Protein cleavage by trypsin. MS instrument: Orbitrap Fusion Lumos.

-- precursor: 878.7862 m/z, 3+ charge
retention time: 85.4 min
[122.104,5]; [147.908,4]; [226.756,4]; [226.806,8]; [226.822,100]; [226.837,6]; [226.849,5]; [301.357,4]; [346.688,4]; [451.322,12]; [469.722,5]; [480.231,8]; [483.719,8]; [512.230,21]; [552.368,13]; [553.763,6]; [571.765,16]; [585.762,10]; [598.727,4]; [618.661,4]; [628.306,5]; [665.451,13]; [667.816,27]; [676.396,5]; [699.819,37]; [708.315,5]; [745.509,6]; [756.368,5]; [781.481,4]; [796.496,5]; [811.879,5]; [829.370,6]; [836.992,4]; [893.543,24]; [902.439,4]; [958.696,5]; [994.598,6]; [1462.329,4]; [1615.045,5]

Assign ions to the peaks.
451.322: y1 +K[TMTpro]
552.368: y2 +T
665.451: y3 +L
796.496: y4 +M
893.543: y5 +P
994.598: y6 +T
829.370: b4
483.719: b5++ +H
512.230: b6++ +G
585.762: b7++ +F
699.819: b9++ +LD
756.368: b10++ +I
811.879: b11-H2O++

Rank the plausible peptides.
[TMTpro]-FM[Oxidation]DDHGFLDIETPMLTK[TMTpro], probability 0.99